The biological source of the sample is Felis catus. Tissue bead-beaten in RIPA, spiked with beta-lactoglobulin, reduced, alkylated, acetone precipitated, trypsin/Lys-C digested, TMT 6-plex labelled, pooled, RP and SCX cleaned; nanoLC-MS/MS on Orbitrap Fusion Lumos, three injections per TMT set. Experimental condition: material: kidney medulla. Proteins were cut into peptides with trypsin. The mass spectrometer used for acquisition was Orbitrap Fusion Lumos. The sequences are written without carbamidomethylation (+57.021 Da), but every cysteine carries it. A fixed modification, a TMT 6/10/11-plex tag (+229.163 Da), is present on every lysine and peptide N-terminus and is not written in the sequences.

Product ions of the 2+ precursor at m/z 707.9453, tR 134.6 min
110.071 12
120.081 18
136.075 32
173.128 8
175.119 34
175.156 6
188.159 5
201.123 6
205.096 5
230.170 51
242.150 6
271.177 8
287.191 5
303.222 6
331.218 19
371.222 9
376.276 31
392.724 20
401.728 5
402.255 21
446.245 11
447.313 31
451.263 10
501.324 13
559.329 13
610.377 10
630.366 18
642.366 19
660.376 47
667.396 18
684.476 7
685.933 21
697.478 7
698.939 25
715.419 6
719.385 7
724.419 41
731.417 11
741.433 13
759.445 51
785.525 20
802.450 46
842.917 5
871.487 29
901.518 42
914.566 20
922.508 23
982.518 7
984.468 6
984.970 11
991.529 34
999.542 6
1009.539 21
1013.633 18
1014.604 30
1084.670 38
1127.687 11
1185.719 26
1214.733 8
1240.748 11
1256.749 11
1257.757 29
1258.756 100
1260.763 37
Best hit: TAVETAVLLLR - 0.99
Chemical formula: C61[13C]4H116N15[15N]O18; Monoisotopic mass: 1413.8758 Da; Share of listed intensity explained: 34%; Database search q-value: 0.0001; Protein: T-complex protein 1 subunit gamma (CCT3, A0ABI7XF76); Order not fixed by the main ion series: none
Marked peaks: 175.119 = y1; 230.170 = whole tag; 271.177 = y2-NH3; 303.222 = a1; 331.218 = b1; 402.255 = b2; 501.324 = b3; 630.366 = b4; 684.476 = y6; 698.939 = prec-H2O++; 731.417 = b5; 785.525 = y7; 802.450 = b6; 901.518 = b7; 914.566 = y8; 1013.633 = y9; 1014.604 = b8; 1084.670 = y10; 1127.687 = b9